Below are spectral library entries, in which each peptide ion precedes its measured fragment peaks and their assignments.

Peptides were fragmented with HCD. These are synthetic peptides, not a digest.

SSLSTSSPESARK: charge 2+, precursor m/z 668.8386
129.102 (5) <y1-H2O>
147.077 (3) <a2>
147.113 (5) <y1>
175.071 (9) <b2>
201.123 (3) <internal-SL>
270.145 (40) <b3-H2O>
288.155 (16) <b3>
303.213 (3) <y2>
327.130 (4)
330.166 (4)
345.141 (3)
347.192 (3) <a4>
357.177 (17) <b4-H2O>
374.251 (5) <y3>
375.187 (22) <b4>
422.204 (5)
440.214 (19)
458.224 (16) <b5-H2O>
461.283 (12) <y4>
476.237 (6) <b5>
481.749 (12) <y9^2>
498.742 (3)
509.236 (5)
525.265 (59) <y10^2>
527.246 (11)
545.256 (10) <b6-H2O>
559.286 (3)
563.268 (4) <b6>
563.797 (3)
572.801 (5) <y11-H2O^2>
581.807 (56) <y11^2>
590.325 (3) <y5>
596.268 (11)
614.277 (16)
616.318 (3) <y12-H2O^2>
625.322 (17) <y12^2>
627.286 (3)
632.288 (10) <b7-H2O>
636.290 (21)
641.824 (4)
645.328 (4)
650.298 (5) <b7>
650.828 (70)
653.331 (4)
653.832 (6)
659.288 (5)
659.834 (99) <p-H2O^2>
660.829 (3)
663.304 (7)
687.378 (100) <y6>
774.410 (56) <y7>
792.348 (4)
861.442 (79) <y8>
876.389 (4) <b9>
893.396 (10)
944.481 (4) <y9-H2O>
962.489 (56) <y9>
1013.502 (6)
1022.436 (5)
1031.511 (3) <y10-H2O>
1049.522 (58) <y10>
1162.599 (5) <y11>
1190.566 (7) <b12>
1208.571 (6)
Reliability: 0.99

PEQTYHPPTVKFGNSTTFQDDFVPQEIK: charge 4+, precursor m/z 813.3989
120.081 (28) <immonium F>
129.102 (5) <y1-H2O>
147.112 (4) <y1>
199.108 (7) <a2>
226.118 (7) <internal-PQ>
227.102 (13) <b2>
260.195 (6) <y2>
307.680 (14) <y5^2>
355.161 (21) <b3>
359.119 (4) <internal-QDD>
389.238 (5) <y3>
468.241 (7)
517.298 (4) <y4>
614.351 (100) <y5>
617.303 (4)
617.632 (6)
620.304 (4)
623.301 (6)
666.323 (5)
672.325 (6)
684.004 (6)
684.345 (10)
709.339 (4)
713.423 (18) <y6>
721.019 (8) <b19^3>
721.354 (15) <b19^3+i>
728.340 (6) <a6>
756.331 (25) <b6>
759.364 (8) <b20^3>
792.029 (5)
795.384 (4)
796.378 (4)
797.702 (20) <b21^3>
804.394 (5)
804.890 (7)
807.390 (5)
809.136 (7) <p-NH3^4>
809.648 (9)
809.885 (6)
832.398 (6)
832.749 (6)
837.725 (4)
860.489 (15) <y7>
892.936 (4) <b16^2>
912.439 (4)
925.452 (4)
934.449 (5) <b17-H2O^2>
943.463 (10) <b17^2>
975.517 (15) <y8>
1003.489 (6)
1008.486 (7) <b18-NH3^2>
1016.996 (12) <b18^2>
1073.519 (4) <y9-NH3>
1090.539 (29) <y9>
1139.033 (4)
1187.535 (5) <b21-NH3^2>
1196.061 (17) <b21^2>
1201.576 (6) <y10-NH3>
1218.607 (8) <y10>
1261.572 (6)
1269.573 (7) <b22^2>
1270.083 (14) <b22^2+i>
1319.112 (5) <b23^2>
1365.675 (5) <y11>
Reliability: 0.99

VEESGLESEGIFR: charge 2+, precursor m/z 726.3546
175.119 (14) <y1>
201.123 (35) <a2>
229.118 (100) <b2>
243.133 (8) <internal-LE>
259.092 (6) <internal-EE>
322.187 (38) <y2>
341.182 (5)
346.124 (4) <internal-EES>
357.213 (3)
358.161 (43) <b3>
369.179 (5)
387.187 (5) <internal-ESGL>
427.182 (4) <b4-H2O>
435.272 (4) <y3>
445.192 (23) <b4>
468.243 (4)
484.205 (3) <b5-H2O>
486.257 (4)
492.293 (33) <y4>
498.218 (11)
502.215 (11) <b5>
516.230 (7)
563.277 (4)
587.301 (10) <a6>
597.289 (7) <b6-H2O>
603.294 (8) <y11-H2O^2>
605.782 (4)
612.298 (57) <y11^2>
615.299 (35) <b6>
621.335 (20) <y5>
634.307 (5)
645.276 (4)
667.817 (5) <y12-H2O^2>
676.820 (23) <y12^2>
708.365 (93) <y6>
708.841 (9)
716.344 (4) <a7>
716.851 (5)
717.349 (65) <p-H2O^2>
744.339 (27) <b7>
747.399 (3)
812.389 (7)
813.364 (5) <b8-H2O>
818.437 (4)
819.389 (7)
831.373 (7) <b8>
837.409 (94) <y7>
861.479 (3)
942.401 (4) <b9-H2O>
950.494 (27) <y8>
960.416 (8) <b9>
1007.515 (55) <y9>
1010.474 (3)
1017.433 (5) <b10>
1076.536 (4) <y10-H2O>
1094.547 (75) <y10>
1097.471 (6)
1130.519 (13) <b11>
1205.593 (6)
1210.560 (5)
1223.590 (71) <y11>
1277.599 (6) <b12>
1278.587 (4)
1352.643 (3) <y12>
Reliability: 0.99

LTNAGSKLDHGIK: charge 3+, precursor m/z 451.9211
125.108 (1)
129.102 (2) <y1-H2O>
142.123 (5)
147.113 (3) <y1>
152.107 (2)
157.134 (1)
158.093 (1) <internal-NA-CO>
169.134 (2)
185.129 (1)
186.087 (2) <internal-NA>
187.144 (21) <a2>
197.129 (2) <b2-H2O>
215.139 (18) <b2>
216.098 (1) <internal-TN>
311.171 (2) <b3-H2O>
317.218 (2) <y3>
329.182 (1) <b3>
380.544 (1) <y11^3>
400.220 (1) <b4>
414.226 (3) <y12^3>
417.554 (1)
440.243 (1)
440.717 (1)
445.918 (15) <p-H2O^3>
449.263 (1) <y8^2>
454.277 (10) <y4>
468.766 (1) <y9-H2O^2>
477.772 (14) <y9^2>
497.260 (1)
504.286 (1) <y10-H2O^2>
513.291 (15) <y10^2>
547.783 (2) <b11^2>
552.796 (2)
561.307 (8) <y11-H2O^2>
561.802 (11) <y11-NH3^2>
569.304 (2) <y5>
570.312 (100) <y11^2>
603.318 (3)
611.831 (10) <y12-H2O^2>
616.824 (2)
617.319 (3)
620.836 (94) <y12^2>
625.828 (13)
682.388 (3) <y6>
686.347 (3)
718.374 (3)
787.394 (2)
954.537 (2) <y9>
Reliability: 0.99